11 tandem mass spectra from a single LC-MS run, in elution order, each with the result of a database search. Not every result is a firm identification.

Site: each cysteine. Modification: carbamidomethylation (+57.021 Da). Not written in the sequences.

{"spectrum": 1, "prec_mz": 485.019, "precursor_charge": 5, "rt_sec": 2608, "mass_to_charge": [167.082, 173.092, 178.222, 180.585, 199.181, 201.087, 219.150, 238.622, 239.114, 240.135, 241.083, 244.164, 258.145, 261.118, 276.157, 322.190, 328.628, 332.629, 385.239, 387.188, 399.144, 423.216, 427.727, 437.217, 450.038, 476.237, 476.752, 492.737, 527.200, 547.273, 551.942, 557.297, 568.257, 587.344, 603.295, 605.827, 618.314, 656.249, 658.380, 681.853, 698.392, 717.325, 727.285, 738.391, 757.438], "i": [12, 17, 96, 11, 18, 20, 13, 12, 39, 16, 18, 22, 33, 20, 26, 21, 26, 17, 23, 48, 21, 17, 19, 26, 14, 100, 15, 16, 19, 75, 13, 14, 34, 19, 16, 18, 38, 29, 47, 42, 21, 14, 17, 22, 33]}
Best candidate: THCQEAETK[+114.0429]TKDEMAAAEEK
Posterior probability: 50%
Other candidates: THCQEAETKTK[+114.0429]DEMAAAEEK (35%)
The doubt is over which residue is modified.
Protein match: E3 ubiquitin-protein ligase RNF213 (RNF213, Q63HN8)
Observed mass: 2420.059 Da
Explained peaks, taking the likeliest candidate:
m/z 276.157: y2
m/z 476.237: y4
m/z 238.622: y4++
m/z 547.273: y5
m/z 618.314: y6
m/z 239.114: b2
m/z 399.144: b3
m/z 527.200: b4
m/z 656.249: b5
m/z 328.628: b5++
m/z 727.285: b6
m/z 258.145: y2-H2O
m/z 387.188: y3-H2O
m/z 173.092: int EA-CO
m/z 201.087: int EA

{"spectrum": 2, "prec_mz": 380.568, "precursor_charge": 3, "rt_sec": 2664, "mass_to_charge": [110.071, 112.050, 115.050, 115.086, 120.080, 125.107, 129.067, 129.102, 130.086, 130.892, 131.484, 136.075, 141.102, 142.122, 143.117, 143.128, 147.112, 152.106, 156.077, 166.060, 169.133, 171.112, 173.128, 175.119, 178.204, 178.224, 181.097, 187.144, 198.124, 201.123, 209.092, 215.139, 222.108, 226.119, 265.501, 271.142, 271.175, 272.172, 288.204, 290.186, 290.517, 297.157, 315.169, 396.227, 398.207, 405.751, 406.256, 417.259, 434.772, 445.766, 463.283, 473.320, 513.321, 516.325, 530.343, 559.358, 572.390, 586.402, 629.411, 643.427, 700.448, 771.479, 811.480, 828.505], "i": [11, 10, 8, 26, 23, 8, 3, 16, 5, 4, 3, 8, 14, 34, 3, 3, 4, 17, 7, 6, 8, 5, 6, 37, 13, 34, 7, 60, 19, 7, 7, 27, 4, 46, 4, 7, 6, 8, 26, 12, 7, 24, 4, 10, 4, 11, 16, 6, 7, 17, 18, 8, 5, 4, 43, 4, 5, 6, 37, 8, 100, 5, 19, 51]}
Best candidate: LTPQAVK[+114.0429]IR
Posterior probability: 99%
Other candidates: none
Modified residues: a diglycine remnant of ubiquitin on K7
Protein match: Eukaryotic translation initiation factor 2 subunit 1 (EIF2S1, P05198)
Observed mass: 1138.682 Da
Explained peaks:
m/z 175.119: y1
m/z 288.204: y2
m/z 530.343: y3
m/z 629.411: y4
m/z 700.448: y5
m/z 828.505: y6
m/z 463.283: y7++
m/z 215.139: b2
m/z 271.175: y2-NH3
m/z 513.321: y3-NH3
m/z 811.480: y6-NH3
m/z 187.144: a2
m/z 143.117: int AV-CO
m/z 171.112: int AV
m/z 198.124: int PQ-CO
m/z 226.119: int PQ
m/z 297.157: int PQA
m/z 396.227: int PQAV
m/z 398.207: int TPQA

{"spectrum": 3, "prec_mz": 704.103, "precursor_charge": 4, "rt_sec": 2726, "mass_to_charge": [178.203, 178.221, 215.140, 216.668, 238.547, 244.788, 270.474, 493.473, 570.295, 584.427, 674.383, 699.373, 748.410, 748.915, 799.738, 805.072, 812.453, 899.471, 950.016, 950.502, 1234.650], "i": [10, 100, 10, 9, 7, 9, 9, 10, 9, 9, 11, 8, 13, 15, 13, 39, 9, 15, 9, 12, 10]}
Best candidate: LTADPGGSSETSSQVLENHTKPK[+114.0429]TSK
Posterior probability: 70%
Other candidates: LTADPGGSSETSSQVLENHTKPKTSK[+114.0429] (10%); LTADPGGSSETSSQVLENHTK[+114.0429]PKTSK (5%)
The doubt is over which residue is modified.
Protein match: DNA repair protein complementing XP-C cells (XPC, Q01831)
Observed mass: 2812.383 Da
Explained peaks, taking the likeliest candidate:
m/z 674.383: y5
m/z 748.410: y12++
m/z 812.453: y13++
m/z 899.471: y15++
m/z 950.016: y16++
m/z 805.072: y22+++
m/z 215.140: b2
m/z 748.915: y12++ isotope

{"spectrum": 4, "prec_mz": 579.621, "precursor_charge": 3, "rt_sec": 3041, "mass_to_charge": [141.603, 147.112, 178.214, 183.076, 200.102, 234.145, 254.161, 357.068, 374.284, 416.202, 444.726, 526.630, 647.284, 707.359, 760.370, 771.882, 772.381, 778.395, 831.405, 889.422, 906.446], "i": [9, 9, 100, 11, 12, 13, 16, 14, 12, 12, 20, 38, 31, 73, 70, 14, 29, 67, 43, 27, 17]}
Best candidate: SK[+114.0429]AMDLAQAGSTVESK
Posterior probability: 90%
Other candidates: none
Modified residues: a diglycine remnant of ubiquitin on K2
Protein match: RRP12-like protein (RRP12, Q5JTH9)
Observed mass: 1735.841 Da
Explained peaks:
m/z 147.112: y1
m/z 234.145: y2
m/z 707.359: y7
m/z 778.395: y8
m/z 906.446: y9
m/z 647.284: b5
m/z 760.370: b6
m/z 831.405: b7
m/z 416.202: b7++
m/z 889.422: y9-NH3
m/z 444.726: y9-H2O++
m/z 200.102: int AQ

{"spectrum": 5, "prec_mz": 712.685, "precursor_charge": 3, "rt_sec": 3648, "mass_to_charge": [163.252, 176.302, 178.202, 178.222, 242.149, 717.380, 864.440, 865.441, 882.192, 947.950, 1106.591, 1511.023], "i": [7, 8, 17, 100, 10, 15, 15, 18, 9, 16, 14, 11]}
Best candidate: LQCETAAQQK[+114.0429]FAEELQK
Posterior probability: 90%
Other candidates: none
Modified residues: a diglycine remnant of ubiquitin on K10
Protein match: Coiled-coil domain-containing protein 138 (CCDC138, Q96M89)
Observed mass: 2135.033 Da
Explained peaks:
m/z 717.380: y6
m/z 864.440: y7
m/z 1106.591: y8
m/z 947.950: y15++
m/z 242.149: b2

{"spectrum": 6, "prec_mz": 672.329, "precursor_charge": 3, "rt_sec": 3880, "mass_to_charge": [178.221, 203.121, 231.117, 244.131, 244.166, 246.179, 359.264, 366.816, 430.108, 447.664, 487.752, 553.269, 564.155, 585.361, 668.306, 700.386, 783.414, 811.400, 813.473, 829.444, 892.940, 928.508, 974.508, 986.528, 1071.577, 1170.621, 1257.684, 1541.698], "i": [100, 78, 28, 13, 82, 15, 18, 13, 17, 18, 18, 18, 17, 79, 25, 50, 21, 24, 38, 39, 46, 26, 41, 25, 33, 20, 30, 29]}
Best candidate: VMYGFCSVK[+114.0429]DSQAALPK
Posterior probability: 90%
Other candidates: none
Modified residues: a diglycine remnant of ubiquitin on K9
Protein match: Drebrin (DBN1, Q16643)
Observed mass: 2013.965 Da
Explained peaks:
m/z 244.166: y2
m/z 829.444: y8
m/z 1071.577: y9
m/z 1257.684: y11
m/z 811.400: y14++
m/z 892.940: y15++
m/z 231.117: b2
m/z 203.121: a2

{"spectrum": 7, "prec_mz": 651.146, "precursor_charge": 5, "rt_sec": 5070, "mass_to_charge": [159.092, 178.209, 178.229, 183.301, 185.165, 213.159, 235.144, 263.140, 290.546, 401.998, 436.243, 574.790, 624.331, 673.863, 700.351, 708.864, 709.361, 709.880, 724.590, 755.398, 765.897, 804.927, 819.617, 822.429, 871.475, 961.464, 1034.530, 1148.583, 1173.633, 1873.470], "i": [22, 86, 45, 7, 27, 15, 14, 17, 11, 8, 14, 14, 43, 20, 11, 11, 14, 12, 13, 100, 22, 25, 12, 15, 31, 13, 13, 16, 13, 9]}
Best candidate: LVEGILHAPDAGWGNLVYVVNYPK[+114.0429]DNKR
Posterior probability: 50%
Other candidates: LVEGILHAPDAGWGNLVYVVNYPKDNK[+114.0429]R (40%)
The doubt is over which residue is modified.
Protein match: TAR DNA-binding protein 43 (TARDBP, Q13148)
Observed mass: 3250.694 Da
Explained peaks, taking the likeliest candidate:
m/z 871.475: y6
m/z 436.243: y6++
m/z 1034.530: y7
m/z 1148.583: y8
m/z 574.790: y8++
m/z 624.331: y9++
m/z 673.863: y10++
m/z 755.398: y11++
m/z 804.927: y12++
m/z 213.159: b2
m/z 1173.633: b12
m/z 708.864: b14++
m/z 765.897: b15++
m/z 822.429: b16++
m/z 185.165: a2
m/z 235.144: int VY-CO
m/z 263.140: int VY
m/z 159.092: imm W
m/z 709.361: b14++ isotope

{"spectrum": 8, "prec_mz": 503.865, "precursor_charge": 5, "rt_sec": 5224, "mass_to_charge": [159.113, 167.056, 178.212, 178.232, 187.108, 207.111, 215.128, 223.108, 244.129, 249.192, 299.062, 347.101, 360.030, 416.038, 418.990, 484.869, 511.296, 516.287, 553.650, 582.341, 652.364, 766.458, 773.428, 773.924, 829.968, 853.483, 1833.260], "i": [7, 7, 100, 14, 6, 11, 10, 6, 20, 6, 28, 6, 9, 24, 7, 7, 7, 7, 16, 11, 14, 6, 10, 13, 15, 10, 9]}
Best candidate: FSDSYASVIK[+114.0429]ALEHSALAINHK
Posterior probability: 90%
Other candidates: none
Modified residues: a diglycine remnant of ubiquitin on K10
Protein match: CTP synthase 1 (CTPS1, P17812)
Observed mass: 2514.289 Da
Explained peaks:
m/z 511.296: y4
m/z 582.341: y5
m/z 766.458: y7
m/z 853.483: y8
m/z 652.364: y12++
m/z 773.428: y13++
m/z 829.968: y14++
m/z 553.650: y14+++
m/z 207.111: a2
m/z 773.924: y13++ isotope

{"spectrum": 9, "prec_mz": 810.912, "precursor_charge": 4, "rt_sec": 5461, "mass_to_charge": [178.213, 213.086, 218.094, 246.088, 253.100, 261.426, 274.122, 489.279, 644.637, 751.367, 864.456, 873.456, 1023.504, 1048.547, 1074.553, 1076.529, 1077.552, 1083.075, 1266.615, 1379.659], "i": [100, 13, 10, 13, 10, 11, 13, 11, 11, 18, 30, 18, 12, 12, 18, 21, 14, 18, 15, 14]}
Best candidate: IHVQGTDLPDPIATFQQLDQEYK[+114.0429]INSR
Posterior probability: 60%
Other candidates: none
Observed mass: 3239.619 Da
Explained peaks:
m/z 489.279: y4
m/z 1023.504: y7
m/z 1266.615: y9
m/z 751.367: b7
m/z 864.456: b8
m/z 1076.529: b10
m/z 1074.553: y17-NH3++

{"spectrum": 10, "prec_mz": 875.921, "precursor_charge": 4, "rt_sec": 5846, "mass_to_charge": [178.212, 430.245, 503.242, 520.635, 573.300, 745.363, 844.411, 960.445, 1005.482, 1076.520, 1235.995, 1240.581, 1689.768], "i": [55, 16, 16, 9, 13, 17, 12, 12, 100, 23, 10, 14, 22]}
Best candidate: LAK[+114.0429]EVGTSYGCYFVPAFSGLYAPYWEPSAR
Posterior probability: 60%
Other candidates: none
Observed mass: 3499.655 Da
Explained peaks:
m/z 430.245: y4
m/z 745.363: y6
m/z 1005.482: y8
m/z 503.242: y8++
m/z 1076.520: y9
m/z 573.300: int PAFSGL

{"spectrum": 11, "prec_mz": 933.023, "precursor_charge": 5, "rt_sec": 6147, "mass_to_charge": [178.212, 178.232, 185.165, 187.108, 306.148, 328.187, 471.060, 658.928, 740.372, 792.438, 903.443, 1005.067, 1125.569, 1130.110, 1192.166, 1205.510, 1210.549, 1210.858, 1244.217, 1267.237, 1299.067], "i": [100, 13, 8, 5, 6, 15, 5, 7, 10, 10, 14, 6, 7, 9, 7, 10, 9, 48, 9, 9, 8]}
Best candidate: VLDVSNSFAVPFDEDDKDDSVWFLDHDYLENMYGM[+15.9949]FK[+114.0429]K
Posterior probability: 55%
Other candidates: none
Observed mass: 4660.079 Da
Explained peaks:
m/z 740.372: y5
m/z 903.443: y6
m/z 1267.237: y30+++
m/z 328.187: b3
m/z 185.165: a2

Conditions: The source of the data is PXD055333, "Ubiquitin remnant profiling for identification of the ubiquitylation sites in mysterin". Sample source (organism): Homo sapiens. Sample details: strain: HEK293T; material: cells; genotype: mysterin wild type overexpression; extract: K-ε-GG ubiquitin remnant peptide enrichment. The enzyme used for digestion was trypsin. Instrument: Orbitrap Fusion Lumos; fragmentation: HCD.